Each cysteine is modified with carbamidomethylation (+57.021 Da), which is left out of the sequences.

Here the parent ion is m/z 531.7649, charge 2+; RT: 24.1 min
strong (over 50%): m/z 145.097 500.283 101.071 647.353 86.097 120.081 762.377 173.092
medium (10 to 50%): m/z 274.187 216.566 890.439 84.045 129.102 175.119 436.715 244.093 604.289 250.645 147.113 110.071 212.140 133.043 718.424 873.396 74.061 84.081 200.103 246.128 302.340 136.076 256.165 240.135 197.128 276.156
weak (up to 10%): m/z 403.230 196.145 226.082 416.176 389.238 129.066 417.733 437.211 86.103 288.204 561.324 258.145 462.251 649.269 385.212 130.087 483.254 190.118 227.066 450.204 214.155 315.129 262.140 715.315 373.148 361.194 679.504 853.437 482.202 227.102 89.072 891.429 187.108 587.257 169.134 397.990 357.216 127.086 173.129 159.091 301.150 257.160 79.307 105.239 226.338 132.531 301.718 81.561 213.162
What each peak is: 175.119: y1 +R, 274.187: y2 +V, 403.230: y3 +E, 500.283: y4 +P, 250.645: y4(2+), 647.353: y5 +F, 762.377: y6 +D, 890.439: y7 +Q, 173.092: b2 +TA, 301.150: b3 +Q, 416.176: b4 +D, 257.160: y2-NH3, 483.254: y4-NH3, 436.715: y7-H2O(2+), 437.211: y7-NH3(2+), 74.061: a1, 145.097: a2, 200.103: internal-AQ, 227.102: internal-PE, 244.093: internal-QD, 315.129: internal-AQD, 84.045: imm. E-H2O, 101.071: imm. Q, 120.081: imm. F
Best candidate: TAQDFPEVR
Match confidence: 99%
Not ruled out: none
PTMs: none; Elemental formula: C46H71N13O16; Precursor error: +1.0 ppm; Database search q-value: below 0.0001; Residues the ladder does not order: T1-A2

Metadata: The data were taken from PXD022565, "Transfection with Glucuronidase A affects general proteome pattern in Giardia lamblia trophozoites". The specimen is from Giardia duodenalis assemblage B. Peptides were produced with trypsin as the protease. Fragmentation was carried out by HCD, with Q Exactive HF as the instrument.